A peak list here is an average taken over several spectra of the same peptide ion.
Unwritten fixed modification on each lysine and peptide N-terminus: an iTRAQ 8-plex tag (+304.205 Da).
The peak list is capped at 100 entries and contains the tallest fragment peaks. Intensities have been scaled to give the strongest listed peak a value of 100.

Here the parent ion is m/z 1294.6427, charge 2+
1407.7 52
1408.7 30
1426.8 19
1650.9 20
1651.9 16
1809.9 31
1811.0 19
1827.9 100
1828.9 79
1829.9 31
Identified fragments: y14 = 1650.9 | b14 = 1827.9 | b11-H2O = 1407.7 | b14-H2O = 1809.9 | b11-H2O+i = 1408.7 | y14+i = 1651.9 | b14-H2O+i = 1811.0 | b14+i = 1828.9
ID: AESSTGTWTTVWTDGLTSLDR
Confidence: 60%

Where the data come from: The biological material was derived from Arabidopsis thaliana. MS2 fragmentation method: CID. Fragment tolerance: 0.5 m/z.